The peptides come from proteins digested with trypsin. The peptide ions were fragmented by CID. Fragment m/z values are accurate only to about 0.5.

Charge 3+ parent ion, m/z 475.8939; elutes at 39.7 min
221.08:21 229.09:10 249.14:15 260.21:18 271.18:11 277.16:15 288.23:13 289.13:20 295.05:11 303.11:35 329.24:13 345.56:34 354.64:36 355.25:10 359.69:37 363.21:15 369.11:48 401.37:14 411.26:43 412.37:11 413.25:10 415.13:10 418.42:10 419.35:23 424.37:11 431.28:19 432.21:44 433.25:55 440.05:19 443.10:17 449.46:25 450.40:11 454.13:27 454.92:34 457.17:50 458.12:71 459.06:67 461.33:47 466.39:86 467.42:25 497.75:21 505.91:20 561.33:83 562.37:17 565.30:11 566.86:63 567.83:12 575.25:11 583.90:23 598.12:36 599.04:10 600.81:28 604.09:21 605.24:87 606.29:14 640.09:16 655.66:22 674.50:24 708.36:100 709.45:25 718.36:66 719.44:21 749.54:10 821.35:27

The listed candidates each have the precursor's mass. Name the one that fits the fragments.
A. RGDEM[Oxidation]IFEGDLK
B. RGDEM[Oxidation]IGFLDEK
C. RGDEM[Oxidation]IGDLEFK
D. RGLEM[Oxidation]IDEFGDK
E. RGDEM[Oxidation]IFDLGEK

The answer is A.

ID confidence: confident
Peak annotations: 708.36 y6; 605.24 b5; 561.33 y5; 458.12 b4; 718.36 b6; 433.25 b7^2; 432.21 y4; 411.26 y7^2; 359.69 b6^2; 354.64 y6^2; 303.11 b5^2; 821.35 y7; 709.45 y6+i; 583.90 b10^2; 497.75 b8^2; 719.44 b6+i; 260.21 y2; 562.37 y5+i; 606.29 b5+i; 329.24 b3; 424.37 b7-H2O^2